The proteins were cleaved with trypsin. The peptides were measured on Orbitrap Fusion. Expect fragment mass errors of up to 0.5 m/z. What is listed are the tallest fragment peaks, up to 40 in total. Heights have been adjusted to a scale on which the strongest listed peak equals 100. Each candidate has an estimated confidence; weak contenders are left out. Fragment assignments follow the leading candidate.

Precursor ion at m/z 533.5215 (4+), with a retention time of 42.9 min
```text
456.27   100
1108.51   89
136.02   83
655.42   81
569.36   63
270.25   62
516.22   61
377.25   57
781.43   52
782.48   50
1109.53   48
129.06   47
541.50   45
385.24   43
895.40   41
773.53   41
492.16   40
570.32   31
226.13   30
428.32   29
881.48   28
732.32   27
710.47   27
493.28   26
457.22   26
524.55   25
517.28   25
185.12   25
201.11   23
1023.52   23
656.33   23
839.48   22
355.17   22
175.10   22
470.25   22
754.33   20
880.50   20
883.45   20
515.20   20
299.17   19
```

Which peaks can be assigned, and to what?
ion	m/z
y1 +R	175.10
y3 +AM	377.25
y4 +D	492.16
y5 +Y	655.42
y6 +V	754.33
y7 +E	883.45
y9 +PQ	1108.51
b3 +RVE	385.24
b4 +A	456.27
b5 +I	569.36
b6 +Y	732.32
b7 +Y	895.40
b8 +K	1023.52
a4	428.32
a1 or b2(2+)	129.06
immonium Y	136.02
b4 iso1	457.22
b5 iso1	570.32
y5 iso1	656.33
y9 iso1	1109.53

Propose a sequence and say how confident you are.
1. RVEAIYYKPQEVYDAMR, probability 99%

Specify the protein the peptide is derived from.
Eukaryotic translation initiation factor 3 subunit C (TIF3C1, O49160), residues 418 to 434; number of other genes with the same peptide: 3.

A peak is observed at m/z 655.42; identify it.
The signal at m/z 655.42 corresponds to y5, namely the last 5 residues (YDAMR), charge 1+.

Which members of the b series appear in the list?
b3, b4, b5, b6, b7 and b8.

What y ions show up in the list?
y1, y3, y4, y5, y6, y7 and y9.